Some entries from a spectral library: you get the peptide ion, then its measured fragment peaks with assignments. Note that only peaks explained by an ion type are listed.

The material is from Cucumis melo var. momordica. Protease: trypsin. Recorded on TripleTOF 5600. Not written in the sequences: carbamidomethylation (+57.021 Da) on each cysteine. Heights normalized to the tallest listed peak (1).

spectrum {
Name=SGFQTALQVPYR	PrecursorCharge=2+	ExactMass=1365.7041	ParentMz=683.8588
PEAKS
* Mz 120.081 Int 0.913 imm(F)
* Mz 136.076 Int 0.636 imm(Y)
* Mz 435.236 Int 0.409 y3
* Mz 534.307 Int 0.437 y4
* Mz 662.355 Int 0.451 y5
* Mz 775.443 Int 0.410 y6
* Mz 846.478 Int 0.784 y7
* Mz 932.494 Int 0.209 b9
* Mz 947.522 Int 1.000 y8
* Mz 1075.587 Int 0.414 y9
}
Certainty: 99%